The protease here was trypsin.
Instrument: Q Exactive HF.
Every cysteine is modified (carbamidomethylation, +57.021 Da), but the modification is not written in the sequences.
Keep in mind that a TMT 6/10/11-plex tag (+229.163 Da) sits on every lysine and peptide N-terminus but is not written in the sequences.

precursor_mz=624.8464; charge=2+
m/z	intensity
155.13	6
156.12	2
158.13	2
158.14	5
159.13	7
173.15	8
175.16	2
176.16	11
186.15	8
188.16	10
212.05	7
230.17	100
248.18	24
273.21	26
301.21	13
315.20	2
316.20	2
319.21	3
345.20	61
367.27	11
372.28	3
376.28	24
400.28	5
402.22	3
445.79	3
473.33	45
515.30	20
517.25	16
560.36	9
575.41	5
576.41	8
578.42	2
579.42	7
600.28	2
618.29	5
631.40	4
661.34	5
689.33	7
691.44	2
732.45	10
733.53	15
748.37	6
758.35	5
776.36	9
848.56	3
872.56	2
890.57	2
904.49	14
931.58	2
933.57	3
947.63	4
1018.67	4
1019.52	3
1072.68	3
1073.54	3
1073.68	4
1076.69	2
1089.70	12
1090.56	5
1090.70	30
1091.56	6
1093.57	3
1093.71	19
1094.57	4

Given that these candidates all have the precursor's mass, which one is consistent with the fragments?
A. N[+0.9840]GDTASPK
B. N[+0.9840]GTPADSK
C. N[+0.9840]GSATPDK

Pick A, N[+0.9840]GDTASPK. The counts of b and y ions that match are 13 for A, 4 for B and 5 for C.

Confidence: 99%
Peaks accounted for: [(230.17, "tag ion"), (316.20, "y(4) 2+"), (345.20, "b(1)"), (376.28, "y(1)"), (402.22, "b(2)"), (473.33, "y(2)"), (517.25, "b(3)"), (560.36, "y(3)"), (600.28, "b(4)-H2O"), (618.29, "b(4)"), (631.40, "y(4)"), (661.34, "a(5)"), (689.33, "b(5)"), (732.45, "y(5)"), (748.37, "a(6)"), (758.35, "b(6)-H2O"), (776.36, "b(6)"), (904.49, "y(7)")]